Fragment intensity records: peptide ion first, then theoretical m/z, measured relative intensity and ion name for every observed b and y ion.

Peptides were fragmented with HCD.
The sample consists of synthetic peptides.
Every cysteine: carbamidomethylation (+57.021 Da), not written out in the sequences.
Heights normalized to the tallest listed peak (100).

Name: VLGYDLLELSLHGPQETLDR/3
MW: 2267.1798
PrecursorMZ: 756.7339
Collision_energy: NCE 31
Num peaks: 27
175.1190 19 y1+
213.1598 48 b2+
270.1812 23 b3+
290.1459 3 y2+
403.2299 4 y3+
504.2776 9 y4+
526.7596 18 y9++
548.2715 4 b5+
583.3016 5 y10++
626.8177 11 y11++
633.3203 3 y5+
683.3597 19 y12++
747.8810 27 y13++
804.4230 35 y14++
858.4316 24 y7+
860.9650 27 y15++
915.4531 82 y8+
918.4785 32 y16++
1000.0102 13 y17++
1028.5209 100 y18++
1052.5120 43 y9+
1085.0630 11 y19++
1165.5961 17 y10+
1252.6281 27 y11+
1365.7122 13 y12+
1494.7546 10 y13+
1607.8387 3 y14+

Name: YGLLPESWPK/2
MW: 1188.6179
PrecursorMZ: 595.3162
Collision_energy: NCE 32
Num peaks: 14
147.1128 2 y1+
221.0921 39 b2+
244.1656 20 y2+
334.1761 60 b3+
372.1898 16 y6++
428.7318 2 y7++
430.2449 6 y3+
447.2602 2 b4+
517.2769 11 y4+
646.3195 4 y5+
743.3723 100 y6+
856.4564 17 y7+
969.5404 4 y8+
1026.5619 10 y9+

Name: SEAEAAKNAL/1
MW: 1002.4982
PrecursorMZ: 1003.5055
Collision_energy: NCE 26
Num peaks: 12
288.1190 6 b3+
417.1616 7 b4+
445.2769 43 y4+
488.1987 29 b5+
516.3140 27 y5+
559.2358 48 b6+
587.3511 18 y6+
687.3308 22 b7+
716.3937 5 y7+
787.4308 14 y8+
801.3737 57 b8+
872.4108 100 b9+

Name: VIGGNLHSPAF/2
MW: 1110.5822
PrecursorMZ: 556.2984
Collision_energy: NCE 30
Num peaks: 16
166.0863 65 y1+
213.1598 43 b2+
237.1234 3 y2+
270.1812 5 b3+
334.1761 11 y3+
421.2082 7 y4+
506.7642 8 y10++
558.2671 11 y5+
671.3511 4 y6+
691.3886 3 b7+
778.4206 4 b8+
785.3940 5 y7+
842.4155 7 y8+
899.4370 100 y9+
946.5105 5 b10+
1012.5211 11 y10+

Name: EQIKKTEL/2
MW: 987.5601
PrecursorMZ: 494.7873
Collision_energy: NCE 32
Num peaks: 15
132.1019 33 y1+
258.1085 72 b2+
261.1445 7 y2+
362.1922 5 y3+
364.7187 8 b6++
366.2367 15 y6++
371.1925 9 b3+
429.2400 94 b7++
430.2660 8 y7++
490.2871 66 y4+
618.3821 100 y5+
627.3824 10 b5+
728.4301 13 b6+
731.4662 86 y6+
857.4727 24 b7+

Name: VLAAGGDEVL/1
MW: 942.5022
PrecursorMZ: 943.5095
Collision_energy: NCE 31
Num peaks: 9
213.1598 57 b2+
284.1969 92 b3+
355.2340 30 b4+
412.2554 12 b5+
584.3038 32 b7+
589.2828 11 y6+
660.3199 15 y7+
713.3464 100 b8+
812.4149 21 b9+

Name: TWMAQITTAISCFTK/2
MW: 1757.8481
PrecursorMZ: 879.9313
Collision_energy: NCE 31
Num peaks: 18
147.1128 3 y1+
248.1605 5 y2+
288.1343 100 b2+
395.2289 9 y3+
419.1747 29 b3+
490.2119 12 b4+
555.2595 12 y4+
618.2704 4 b5+
642.2916 40 y5+
731.3545 4 b6+
755.3756 22 y6+
826.4128 21 y7+
927.4604 27 y8+
1028.5081 82 y9+
1141.5922 43 y10+
1269.6508 20 y11+
1340.6879 35 y12+
1471.7284 24 y13+

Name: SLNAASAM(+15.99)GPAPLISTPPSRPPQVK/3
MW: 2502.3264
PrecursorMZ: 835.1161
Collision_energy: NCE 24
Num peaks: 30
201.1234 9 b2+
315.1663 22 b3+
386.2034 28 b4+
457.2405 19 b5+
503.2956 21 y9++
544.2725 7 b6+
553.8195 2 y10++
568.3453 6 y5+
597.3355 5 y11++
615.3097 6 b7+
653.8775 3 y12++
758.9459 14 y14++
762.3451 7 b8+
819.3665 5 b9+
842.9908 38 y16++
871.5016 72 y17++
908.5312 3 y8+
945.0193 53 y18++
980.5378 48 y19++
987.4564 3 b11+
1005.5840 29 y9+
1024.0538 100 y20++
1059.5724 45 y21++
1095.0909 14 y22++
1106.6317 3 y10+
1152.1124 7 y23++
1193.6637 8 y11+
1197.5933 2 b13+
1306.7478 3 y12+
1516.8846 3 y14+

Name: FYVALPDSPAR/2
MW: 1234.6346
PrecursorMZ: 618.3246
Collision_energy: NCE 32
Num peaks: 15
175.1190 2 y1+
311.1390 49 b2+
321.6639 6 y6++
343.2088 2 y3+
378.2060 3 y7++
410.2074 22 b3+
430.2408 39 y4+
481.2445 11 b4+
545.2678 3 y5+
594.3286 1 b5+
642.3206 100 y6+
755.4046 21 y7+
826.4418 43 y8+
925.5101 31 y9+
1088.5735 2 y10+

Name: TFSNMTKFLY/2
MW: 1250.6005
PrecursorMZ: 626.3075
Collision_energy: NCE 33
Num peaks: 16
182.0812 100 y1+
249.1234 84 b2+
295.1652 22 y2+
336.1554 12 b3+
450.1983 5 b4+
479.2286 5 b8++
570.3286 27 y4+
581.2388 12 b5+
671.3763 27 y5+
682.2865 7 b6+
802.4167 15 y6+
810.3815 13 b7+
916.4597 12 y7+
957.4499 58 b8+
1003.4918 55 y8+
1070.5339 17 b9+

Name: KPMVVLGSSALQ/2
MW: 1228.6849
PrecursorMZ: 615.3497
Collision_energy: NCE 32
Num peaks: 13
147.0764 100 y1+
226.1550 2 b2+
260.1605 36 y2+
363.2226 2 b7++
456.2639 9 b4+
485.7731 2 b10++
555.3323 13 b5+
668.4164 15 b6+
725.4379 5 b7+
812.4698 10 b8+
899.5019 15 b9+
970.5390 69 b10+
1083.6230 44 b11+

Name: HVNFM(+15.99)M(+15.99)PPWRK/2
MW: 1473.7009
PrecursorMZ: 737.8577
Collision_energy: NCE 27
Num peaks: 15
237.1346 100 b2+
303.2139 6 y2+
351.1775 8 b3+
498.2459 6 b4+
586.3460 6 y4+
619.7941 11 y9++
664.8050 23 b10++
669.3283 15 y10++
683.3987 28 y5+
792.3168 12 b6+
830.4341 9 y6+
977.4695 6 y7+
1124.5380 13 y8+
1238.5809 64 y9+
1337.6493 12 y10+

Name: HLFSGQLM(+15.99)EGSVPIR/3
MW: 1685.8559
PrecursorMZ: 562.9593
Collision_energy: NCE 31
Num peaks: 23
175.1190 17 y1+
193.1315 6 y3++
243.1290 3 b4++
251.1503 31 b2+
335.6690 11 b6++
385.2558 54 y3+
392.2110 11 b7++
398.2187 7 b3+
452.7315 10 y8++
465.7287 7 b8++
484.3242 12 y4+
485.2507 4 b4+
509.2735 3 y9++
542.2722 15 b5+
558.7607 2 b10++
571.3562 23 y5+
628.3777 88 y6+
670.3307 100 b6+
757.4203 94 y7+
783.4148 53 b7+
904.4557 24 y8+
930.4502 7 b8+
1017.5397 4 y9+

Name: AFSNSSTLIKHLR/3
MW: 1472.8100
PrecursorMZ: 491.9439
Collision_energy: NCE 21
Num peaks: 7
219.1128 15 b2+
306.1448 2 b3+
484.3060 2 y8++
527.8220 4 y9++
584.8435 8 y10++
628.3595 100 y11++
701.8937 5 y12++